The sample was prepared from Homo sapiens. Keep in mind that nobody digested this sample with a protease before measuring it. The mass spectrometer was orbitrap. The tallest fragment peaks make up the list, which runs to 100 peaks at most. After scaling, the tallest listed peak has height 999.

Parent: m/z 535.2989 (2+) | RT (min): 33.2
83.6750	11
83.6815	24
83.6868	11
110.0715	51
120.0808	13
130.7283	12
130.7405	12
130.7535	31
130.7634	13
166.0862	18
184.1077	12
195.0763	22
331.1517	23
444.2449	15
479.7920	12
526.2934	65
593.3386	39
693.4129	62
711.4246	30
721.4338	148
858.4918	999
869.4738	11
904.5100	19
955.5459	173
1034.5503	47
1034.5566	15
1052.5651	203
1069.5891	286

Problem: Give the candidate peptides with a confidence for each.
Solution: NPHKRISAF
Confidence in the match: 0.99

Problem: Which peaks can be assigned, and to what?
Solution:
110.0715	immonium H
120.0808	immonium F
166.0862	y1+
184.1077	a2+
195.0763	b2-NH3+
331.1517	b3-H2O+
444.2449	b8-NH3++
526.2934	p-H2O++
593.3386	y5+
721.4338	y6+
858.4918	y7+
904.5100	b8+
955.5459	y8+
1069.5891	p+

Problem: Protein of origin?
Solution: Cyclin-dependent kinase 4 (CDK4, P11802), residues 279 to 287.